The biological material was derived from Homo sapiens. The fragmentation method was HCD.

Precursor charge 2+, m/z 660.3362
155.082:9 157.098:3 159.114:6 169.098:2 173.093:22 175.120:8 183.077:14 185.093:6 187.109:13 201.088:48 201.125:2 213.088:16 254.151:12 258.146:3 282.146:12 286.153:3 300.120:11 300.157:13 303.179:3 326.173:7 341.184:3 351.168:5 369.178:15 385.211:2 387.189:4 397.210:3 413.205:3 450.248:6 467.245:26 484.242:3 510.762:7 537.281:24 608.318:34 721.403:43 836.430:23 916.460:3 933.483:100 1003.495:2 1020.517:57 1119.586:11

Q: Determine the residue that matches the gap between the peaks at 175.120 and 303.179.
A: A gap of 128.059 fits glutamine (Q), residue mass 128.059.

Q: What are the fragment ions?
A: y8 (933.483) | y9 (1020.517) | b2 (201.088) | y6 (721.403) | y5 (608.318) | y8²⁺ (467.245) | y4 (537.281) | y7 (836.430) | a2 (173.093) | internal PD (213.088) | b4-H2O (369.178) | b2-H2O (183.077) | internal VS (187.109) | b3 (300.157) | b3-H2O (282.146) | y10 (1119.586) | internal SPD (300.120) | y1 (175.120) | internal PDL (326.173) | y9²⁺ (510.762) | y3 (450.248) | internal SP (185.093) | internal VS-CO (159.114) | b4 (387.189) | internal PDLA (397.210) | b5 (484.242) | y2 (303.179) | y8-NH3 (916.460) | internal SP-CO (157.098) | internal SPDL (413.205) | y2-NH3 (286.153) | internal AVS (258.146) | internal VS-H2O (169.098) | y9-NH3 (1003.495)

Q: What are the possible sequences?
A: EAVSPDLASFQR, confident

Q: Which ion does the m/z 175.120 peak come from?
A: The m/z 175.120 peak is y1, meaning the last residue (R), charge 1+.

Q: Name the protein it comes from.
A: Phenylethanolamine N-methyltransferase (PNMT, P11086), residues 185 to 196.

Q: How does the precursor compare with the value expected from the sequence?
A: The calculated m/z equals 660.3331; accordingly, the error equals +4.6 ppm.

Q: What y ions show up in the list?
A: y1, y2, y3, y4, y5, y6, y7, y8, y9 and y10.